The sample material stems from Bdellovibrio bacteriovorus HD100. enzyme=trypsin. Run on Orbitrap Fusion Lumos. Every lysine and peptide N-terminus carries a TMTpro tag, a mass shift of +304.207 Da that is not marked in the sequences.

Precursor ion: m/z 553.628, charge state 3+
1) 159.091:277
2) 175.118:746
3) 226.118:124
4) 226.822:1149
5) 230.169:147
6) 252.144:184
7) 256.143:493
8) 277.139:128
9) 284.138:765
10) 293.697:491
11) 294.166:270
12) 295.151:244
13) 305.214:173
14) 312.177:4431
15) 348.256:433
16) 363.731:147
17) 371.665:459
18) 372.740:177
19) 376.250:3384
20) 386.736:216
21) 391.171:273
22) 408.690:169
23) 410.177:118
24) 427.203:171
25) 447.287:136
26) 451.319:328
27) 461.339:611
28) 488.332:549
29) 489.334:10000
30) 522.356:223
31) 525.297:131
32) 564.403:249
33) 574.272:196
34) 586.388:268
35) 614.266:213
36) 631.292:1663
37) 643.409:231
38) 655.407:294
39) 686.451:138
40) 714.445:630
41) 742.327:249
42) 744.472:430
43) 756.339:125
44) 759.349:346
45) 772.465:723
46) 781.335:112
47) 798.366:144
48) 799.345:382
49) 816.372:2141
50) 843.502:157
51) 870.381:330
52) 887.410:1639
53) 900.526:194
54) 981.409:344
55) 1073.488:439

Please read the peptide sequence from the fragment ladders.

With m/z 553.628 and charge 3+, the precursor has a neutral mass of 1657.862 Da.

y series, reading in from the C-terminus, initial value water plus a proton (19.018):
y1 175.118: +156.100 = R
y2 312.177: +137.059 = H
y3 427.203: +115.026 = D
y4 574.272: +147.069 = F
y5 631.292: +57.020 = G
y6 759.349: +128.057 = Q
y7 816.372: +57.023 = G
y8 887.410: +71.038 = A
y9 1073.488: +186.078 = W
Final y -> MH+: 585.38 = a gap of unknown composition

b series | from N-terminus | start H+ (1.007):
b1 376.250: +375.243 = A with the terminal +304.21
b2 489.334: +113.084 = L/I
b3 586.388: +97.054 = P
b4 772.465: +186.077 = W
b5 843.502: +71.037 = A
b6 900.526: +57.024 = G

Peptide: ALPWAGQGFDHR | calculated mass: 1657.865 Da. These steps cannot tell L from I.

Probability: 0.99
Assignments: 159.091 [imm(W)] | 175.118 [y1+] | 256.143 [internal-PW-CO] | 284.138 [internal-PW] | 294.166 [y2-H2O+] | 295.151 [y2-NH3+] | 305.214 [tag ion] | 312.177 [y2+] | 348.256 [a1+] | 371.665 [y6-NH3++] | 376.250 [b1+] | 408.690 [y7++] | 410.177 [y3-NH3+] | 427.203 [y3+] | 461.339 [a2+] | 489.334 [b2+] | 574.272 [y4+] | 586.388 [b3+] | 614.266 [y5-NH3+] | 631.292 [y5+] | 742.327 [y6-NH3+] | 744.472 [a4+] | 759.349 [y6+] | 772.465 [b4+] | 798.366 [y7-H2O+] | 799.345 [y7-NH3+] | 816.372 [y7+] | 843.502 [b5+] | 870.381 [y8-NH3+] | 887.410 [y8+] | 900.526 [b6+] | 1073.488 [y9+]